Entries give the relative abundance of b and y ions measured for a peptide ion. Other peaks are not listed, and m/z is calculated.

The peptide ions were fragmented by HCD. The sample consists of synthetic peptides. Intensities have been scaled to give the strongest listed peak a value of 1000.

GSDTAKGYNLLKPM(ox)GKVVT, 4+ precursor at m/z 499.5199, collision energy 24
120.066|43 = y1
145.061|160 = b2
219.134|18 = y2
260.088|20 = b3
361.135|28 = b4
367.895|14 = y10(3+)
374.207|29 = y7(2+)
390.680|5 = b8(2+)
405.909|8 = y11(3+)
432.173|3 = b5
438.255|34 = y8(2+)
447.701|11 = b9(2+)
460.264|4 = y12(3+)
479.271|11 = y13(3+)
494.797|188 = y9(2+)
504.243|9 = b10(2+)
521.969|49 = y14(3+)
545.648|201 = y15(3+)
551.339|116 = y10(2+)
579.331|400 = y16(3+)
592.982|5 = b17(3+)
608.360|67 = y11(2+)
617.673|1000 = y17(3+)
626.005|90 = b18(3+)
646.684|9 = y18(3+)
650.354|7 = y6
689.892|9 = y12(2+)
718.403|39 = y13(2+)
747.407|48 = y7
780.352|16 = b8
782.450|6 = y14(2+)
875.502|7 = y8
894.395|24 = b9

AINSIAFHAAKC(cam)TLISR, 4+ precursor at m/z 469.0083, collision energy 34
175.119|229 = y1
185.128|367 = b2
262.151|127 = y2
299.171|50 = b3
375.235|315 = y3
386.203|65 = b4
386.213|65 = y10(3+)
435.236|52 = y11(3+)
439.250|56 = y7(2+)
458.915|83 = y12(3+)
474.768|41 = y8(2+)
488.319|249 = y4
496.610|45 = y13(3+)
510.287|190 = y9(2+)
578.816|854 = y10(2+)
589.367|399 = y5
652.351|384 = y11(2+)
687.869|1000 = y12(2+)
693.353|120 = b13(2+)
744.411|338 = y13(2+)
749.397|475 = y6
787.927|191 = y14(2+)
877.492|199 = y7
948.530|432 = y8
1019.567|454 = y9
1156.625|59 = y10

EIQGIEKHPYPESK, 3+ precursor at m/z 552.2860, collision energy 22
147.113|31 = y1
234.145|714 = y2
243.134|172 = b2
360.682|421 = y6(2+)
371.193|52 = b3
429.211|35 = y7(2+)
460.240|113 = y4
468.251|43 = b8(2+)
493.259|177 = y8(2+)
557.780|93 = y9(2+)
598.309|133 = b10(2+)
614.322|43 = y10(2+)
642.833|687 = y11(2+)
706.862|787 = y12(2+)
711.357|1000 = b12(2+)
720.356|189 = y6
935.495|45 = b8

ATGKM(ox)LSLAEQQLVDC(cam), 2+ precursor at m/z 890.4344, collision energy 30
173.092|44 = b2
179.048|522 = y1
294.075|1000 = y2
358.208|36 = b4
393.144|292 = y3
505.244|61 = b5
506.228|122 = y4
509.766|94 = b10(2+)
573.795|193 = b11(2+)
618.328|243 = b6
634.286|89 = y5
637.824|580 = b12(2+)
694.366|269 = b13(2+)
705.360|161 = b7
743.900|43 = b14(2+)
762.345|74 = y6
801.414|39 = b15(2+)
818.444|294 = b8
889.481|235 = b9
1018.524|227 = b10
1146.582|139 = b11
1274.641|148 = b12
1275.625|52 = y11
1387.725|82 = b13
1486.793|103 = b14

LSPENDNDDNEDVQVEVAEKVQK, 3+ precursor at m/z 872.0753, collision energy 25
147.113|86 = y1
201.123|251 = b2
275.171|26 = y2
374.240|54 = y3
401.245|29 = y7(2+)
427.219|41 = b4
465.766|50 = y8(2+)
502.335|120 = y4
515.301|104 = y9(2+)
541.262|32 = b5
579.330|152 = y10(2+)
628.864|126 = y11(2+)
631.377|93 = y5
686.378|70 = y12(2+)
702.414|252 = y6
750.899|51 = y13(2+)
801.483|234 = y7
807.920|139 = y14(2+)
865.434|293 = y15(2+)
922.947|245 = y16(2+)
930.525|397 = y8
979.969|510 = y17(2+)
1029.594|258 = y9
1037.482|362 = y18(2+)
1094.504|907 = y19(2+)
1157.652|116 = y10
1159.025|250 = y20(2+)
1207.551|1000 = y21(2+)
1358.498|95 = b12

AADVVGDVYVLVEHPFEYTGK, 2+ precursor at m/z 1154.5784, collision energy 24
147.113|35 = y1
204.134|144 = y2
258.108|335 = b3
305.182|239 = y3
357.177|663 = b4
456.245|496 = b5
468.245|272 = y4
513.267|108 = b6
597.288|105 = y5
628.294|535 = b7
727.362|742 = b8
744.356|65 = y6
840.935|68 = y14(2+)
841.409|1000 = y7
890.425|575 = b9
898.449|68 = y15(2+)
926.959|342 = y16(2+)
976.494|337 = y17(2+)
978.468|676 = y8
989.494|566 = b10
1026.028|232 = y18(2+)
1081.526|22 = b20(2+)
1083.541|167 = y19(2+)
1102.578|357 = b11
1107.510|688 = y9
1201.646|164 = b12
1206.579|820 = y10
1319.663|909 = y11
1330.689|118 = b13
1418.731|522 = y12
1467.748|327 = b14
1564.801|28 = b15
1581.795|736 = y13
1680.863|183 = y14
1711.869|33 = b16
1795.890|79 = y15
1840.912|115 = b17
1852.912|398 = y16
1951.980|77 = y17

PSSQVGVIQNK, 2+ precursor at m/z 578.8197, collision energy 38
147.113|460 = y1
185.092|793 = b2
261.156|1000 = y2
272.124|271 = b3
301.187|27 = y5(2+)
389.214|525 = y3
400.183|787 = b4
443.261|69 = y8(2+)
499.251|291 = b5
502.298|707 = y4
556.273|191 = b6
601.367|125 = y5
655.341|233 = b7
658.388|948 = y6
757.457|474 = y7
768.425|48 = b8
885.515|30 = y8
972.547|245 = y9
1059.579|345 = y10